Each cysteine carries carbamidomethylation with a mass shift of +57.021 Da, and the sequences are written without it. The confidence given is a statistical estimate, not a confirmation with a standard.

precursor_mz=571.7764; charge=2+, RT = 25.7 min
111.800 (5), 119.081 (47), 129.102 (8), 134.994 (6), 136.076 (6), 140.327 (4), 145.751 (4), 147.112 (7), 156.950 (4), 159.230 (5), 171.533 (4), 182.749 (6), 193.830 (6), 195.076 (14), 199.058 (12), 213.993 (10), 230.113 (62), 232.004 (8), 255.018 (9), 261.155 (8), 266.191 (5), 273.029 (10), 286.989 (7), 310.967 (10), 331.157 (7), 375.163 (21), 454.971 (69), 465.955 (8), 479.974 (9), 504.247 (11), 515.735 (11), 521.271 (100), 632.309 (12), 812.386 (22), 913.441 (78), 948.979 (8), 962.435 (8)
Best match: TQTYQPYNK
Confidence in the match: 99%
Other possibilities: none in contention
Elemental formula: C51H75N13O17 | Monoisotopic mass: 1141.5404 Da | Mass error: -1.9 ppm | Intensity explained: 54% | Source protein: Enhancer of rudimentary homolog (ERH, P84090) | Protein positions: 76-84 | Species: Homo sapiens | Measured neutral mass: 1141.538 Da | Order not shown by the fragments: T1-Q2, Y4-Q5, P6-Y7
Peak labels: y1 147.112 | y2 261.155 | y4 521.271 | y6 812.386 | y7 913.441 | b2 230.113 | b3 331.157 | y1-H2O 129.102 | y4-NH3 504.247 | y5-NH3 632.309 | internal PYN 375.163 | imm. Y 136.076

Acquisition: The sample derives from Homo sapiens. MS/MS fragmentation: HCD.